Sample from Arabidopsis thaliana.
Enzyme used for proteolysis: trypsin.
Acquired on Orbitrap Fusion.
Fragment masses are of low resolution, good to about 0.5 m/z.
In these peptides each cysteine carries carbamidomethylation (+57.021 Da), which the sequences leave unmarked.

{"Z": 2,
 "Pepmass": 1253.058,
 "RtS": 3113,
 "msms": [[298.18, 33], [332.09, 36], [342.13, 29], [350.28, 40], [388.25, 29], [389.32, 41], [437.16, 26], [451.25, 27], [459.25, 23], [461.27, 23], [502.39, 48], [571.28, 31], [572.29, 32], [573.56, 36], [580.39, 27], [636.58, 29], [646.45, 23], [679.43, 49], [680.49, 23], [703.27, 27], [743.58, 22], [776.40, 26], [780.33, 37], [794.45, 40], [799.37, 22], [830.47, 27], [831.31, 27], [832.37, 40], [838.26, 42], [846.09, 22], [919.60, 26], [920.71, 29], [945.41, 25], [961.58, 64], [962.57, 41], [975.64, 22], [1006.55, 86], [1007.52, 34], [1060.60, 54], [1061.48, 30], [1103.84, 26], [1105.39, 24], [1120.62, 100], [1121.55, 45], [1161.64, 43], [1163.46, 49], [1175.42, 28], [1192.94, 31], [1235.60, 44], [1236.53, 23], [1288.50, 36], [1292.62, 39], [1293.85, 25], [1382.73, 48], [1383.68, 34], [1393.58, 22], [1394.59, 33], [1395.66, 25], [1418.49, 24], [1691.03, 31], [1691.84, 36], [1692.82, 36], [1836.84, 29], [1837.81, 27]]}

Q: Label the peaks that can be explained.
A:
332.09: b3-H2O
350.28: b3
451.25: y3
580.39: y4
679.43: y5
680.49: y5 iso1
776.40: y6-H2O
794.45: y6
1006.55: y8
1007.52: y8 iso1
1120.62: y9
1121.55: y9 iso1
1235.60: y10
1236.53: y10 iso1
1382.73: y11
1383.68: y11 iso1
1836.84: y15
1837.81: y15 iso1

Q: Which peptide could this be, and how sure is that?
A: DFSFATPDEIFDNPDDVELYR
Confidence in the match: secure

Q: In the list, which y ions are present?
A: y3, y4, y5, y6, y8, y9, y10, y11 and y15.